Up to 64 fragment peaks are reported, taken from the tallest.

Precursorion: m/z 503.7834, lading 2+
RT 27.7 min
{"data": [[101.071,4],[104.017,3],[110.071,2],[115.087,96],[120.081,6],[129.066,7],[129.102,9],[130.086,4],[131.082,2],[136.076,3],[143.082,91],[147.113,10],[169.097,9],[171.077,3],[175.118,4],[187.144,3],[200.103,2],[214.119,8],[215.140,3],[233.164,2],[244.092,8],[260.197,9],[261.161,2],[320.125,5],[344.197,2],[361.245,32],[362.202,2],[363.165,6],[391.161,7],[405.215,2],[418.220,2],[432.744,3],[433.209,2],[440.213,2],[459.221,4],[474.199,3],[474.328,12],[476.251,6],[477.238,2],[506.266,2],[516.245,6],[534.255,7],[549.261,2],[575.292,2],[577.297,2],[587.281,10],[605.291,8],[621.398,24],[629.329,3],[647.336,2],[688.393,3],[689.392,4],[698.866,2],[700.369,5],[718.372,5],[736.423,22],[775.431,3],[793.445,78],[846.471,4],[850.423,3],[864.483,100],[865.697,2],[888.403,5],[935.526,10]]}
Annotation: 147.113 = y1, 260.197 = y2, 361.245 = y3, 474.328 = y4, 621.398 = y5, 736.423 = y6, 793.445 = y7, 864.483 = y8, 432.744 = y8++, 935.526 = y9, 143.082 = b2, 214.119 = b3, 129.102 = y1-H2O, 130.086 = y1-NH3, 775.431 = y7-H2O, 846.471 = y8-H2O, 115.087 = a2, 101.071 = int AG-CO, 129.066 = int AG, 187.144 = int IT-CO, 200.103 = int AAG, 215.140 = int IT, 233.164 = int FI-CO, 244.092 = int AGD, 261.161 = int FI, 320.125 = int GDF, 391.161 = int AGDF, 433.209 = int GDFI, 477.238 = int DFIT, 120.081 = imm(F)
Proposed peptide: AAAGDFITLK, 99%
PTMs: none; Precursor mass error: +2.7 ppm; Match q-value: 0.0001; Species: Akkermansia muciniphila

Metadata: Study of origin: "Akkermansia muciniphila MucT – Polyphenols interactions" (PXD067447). The specimen is from Akkermansia muciniphila ATCC BAA-835. Sample conditions: strain: MucT (ATCC BAA-835); material: cells; medium: basal medium; treatment: vehicle control; time: 12 h. Digestion: trypsin. Measured on Orbitrap Exploris 480 (HCD).